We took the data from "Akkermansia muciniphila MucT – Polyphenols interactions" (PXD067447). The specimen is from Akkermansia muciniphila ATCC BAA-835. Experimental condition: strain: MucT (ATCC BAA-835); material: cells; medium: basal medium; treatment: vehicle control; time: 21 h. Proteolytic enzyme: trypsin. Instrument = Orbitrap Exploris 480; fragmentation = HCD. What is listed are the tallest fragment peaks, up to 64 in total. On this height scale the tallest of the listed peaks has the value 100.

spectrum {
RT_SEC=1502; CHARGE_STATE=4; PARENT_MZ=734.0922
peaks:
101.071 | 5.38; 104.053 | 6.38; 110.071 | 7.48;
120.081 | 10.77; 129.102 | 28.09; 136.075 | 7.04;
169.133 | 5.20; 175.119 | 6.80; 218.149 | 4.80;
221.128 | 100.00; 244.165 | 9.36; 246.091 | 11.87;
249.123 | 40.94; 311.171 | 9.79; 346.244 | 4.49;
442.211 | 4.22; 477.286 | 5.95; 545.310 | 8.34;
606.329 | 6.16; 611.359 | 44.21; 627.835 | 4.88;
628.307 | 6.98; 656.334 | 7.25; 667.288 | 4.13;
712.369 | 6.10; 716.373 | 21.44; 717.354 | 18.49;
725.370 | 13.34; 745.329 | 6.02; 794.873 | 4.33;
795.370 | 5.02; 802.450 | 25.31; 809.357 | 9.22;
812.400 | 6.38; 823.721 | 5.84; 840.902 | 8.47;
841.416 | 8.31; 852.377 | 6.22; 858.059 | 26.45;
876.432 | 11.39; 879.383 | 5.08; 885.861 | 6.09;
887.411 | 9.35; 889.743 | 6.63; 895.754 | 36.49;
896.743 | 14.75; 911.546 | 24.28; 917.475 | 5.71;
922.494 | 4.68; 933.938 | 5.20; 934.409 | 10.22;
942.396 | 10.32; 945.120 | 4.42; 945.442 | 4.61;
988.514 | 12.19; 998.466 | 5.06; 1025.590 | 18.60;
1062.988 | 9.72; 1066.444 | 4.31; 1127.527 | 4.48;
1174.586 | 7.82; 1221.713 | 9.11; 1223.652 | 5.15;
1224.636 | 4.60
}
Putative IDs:
1. TFICSEKEEDAGPTNHWADPVEMKAK - 99%
Modified residues: none; Molecular formula: C127H193N33O43S2; Theoretical neutral mass: 2932.3371 Da; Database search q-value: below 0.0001; Measured neutral mass: 2932.340 Da
Identified fragments:
m/z 218.149: y2 +AK
m/z 346.244: y3 +K
m/z 477.286: y4 +M
m/z 606.329: y5 +E
m/z 802.450: y7 +PV
m/z 917.475: y8 +D
m/z 988.514: y9 +A
m/z 1174.586: y10 +W
m/z 656.334: y11++ +H
m/z 812.400: y14++ +PTN
m/z 840.902: y15++ +G
m/z 876.432: y16++ +A
m/z 933.938: y17++ +D
m/z 998.466: y18++ +E
m/z 1062.988: y19++ +E
m/z 823.721: y22+++ +SEK
m/z 858.059: y23+++ +C
m/z 895.754: y24+++ +I
m/z 249.123: b2 +TF
m/z 1066.444: b19++
m/z 129.102: y1-H2O
m/z 221.128: a2
m/z 104.053: Imm-M
m/z 110.071: Imm-H
m/z 120.081: Imm-F